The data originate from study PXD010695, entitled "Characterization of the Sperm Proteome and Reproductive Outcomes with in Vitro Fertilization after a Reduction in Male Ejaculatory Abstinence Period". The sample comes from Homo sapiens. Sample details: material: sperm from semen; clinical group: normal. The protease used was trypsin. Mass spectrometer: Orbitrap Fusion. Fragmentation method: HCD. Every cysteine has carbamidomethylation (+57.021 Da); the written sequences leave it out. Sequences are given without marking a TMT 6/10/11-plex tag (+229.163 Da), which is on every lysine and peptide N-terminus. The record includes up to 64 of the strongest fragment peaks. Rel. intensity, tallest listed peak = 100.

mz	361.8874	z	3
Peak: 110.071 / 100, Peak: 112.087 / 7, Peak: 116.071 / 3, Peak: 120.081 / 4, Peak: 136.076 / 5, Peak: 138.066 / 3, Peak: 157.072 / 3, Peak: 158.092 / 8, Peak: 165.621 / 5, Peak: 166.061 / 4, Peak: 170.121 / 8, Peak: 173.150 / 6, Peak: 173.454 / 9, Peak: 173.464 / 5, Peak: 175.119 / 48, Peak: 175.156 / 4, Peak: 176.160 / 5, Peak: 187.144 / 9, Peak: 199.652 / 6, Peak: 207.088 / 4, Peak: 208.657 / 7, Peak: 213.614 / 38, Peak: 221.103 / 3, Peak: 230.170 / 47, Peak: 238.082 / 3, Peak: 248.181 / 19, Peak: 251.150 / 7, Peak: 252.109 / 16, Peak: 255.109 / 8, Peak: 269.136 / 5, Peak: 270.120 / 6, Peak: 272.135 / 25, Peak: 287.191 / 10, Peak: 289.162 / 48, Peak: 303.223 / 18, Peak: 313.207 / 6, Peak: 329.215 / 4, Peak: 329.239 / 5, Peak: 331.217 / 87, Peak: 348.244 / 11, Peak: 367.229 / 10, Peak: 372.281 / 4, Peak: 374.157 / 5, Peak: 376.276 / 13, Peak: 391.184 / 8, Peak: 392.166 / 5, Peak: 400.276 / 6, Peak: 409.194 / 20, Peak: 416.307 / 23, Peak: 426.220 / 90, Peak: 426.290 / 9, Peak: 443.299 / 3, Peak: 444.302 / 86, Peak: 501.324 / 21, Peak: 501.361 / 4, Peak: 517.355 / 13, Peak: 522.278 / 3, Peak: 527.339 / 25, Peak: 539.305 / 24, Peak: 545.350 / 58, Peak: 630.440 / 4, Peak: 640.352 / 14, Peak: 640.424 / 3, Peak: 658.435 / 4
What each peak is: 175.119 y1 +R, 289.162 y2 +N, 426.220 y3 +H, 213.614 y3 2+, 539.305 y4 +I, 640.352 y5 +T, 331.217 b1 +T, 444.302 b2 +I, 545.350 b3 +T, 658.435 b4 +I, 158.092 y1-NH3, 272.135 y2-NH3, 409.194 y3-NH3, 522.278 y4-NH3, 426.290 b2-H2O, 527.339 b3-H2O, 640.424 b4-H2O, 303.223 a1, 416.307 a2, 517.355 a3, 630.440 a4, 251.150 int(IH), 252.109 int(HN), 110.071 Imm-H, 112.087 Imm-R-NH3, 230.170 intact tag
Peptide call: TITIHNR - firm, 99%
Monoisotopic mass: 1082.6399 Da
Bond coverage: 6 of 6
Protein: Hydrocephalus-inducing protein homolog (HYDIN, Q4G0P3)
Position in protein: 318-324
Taxon: Homo sapiens
Neutral mass: 1082.640 Da
Residues whose order the peaks leave open: none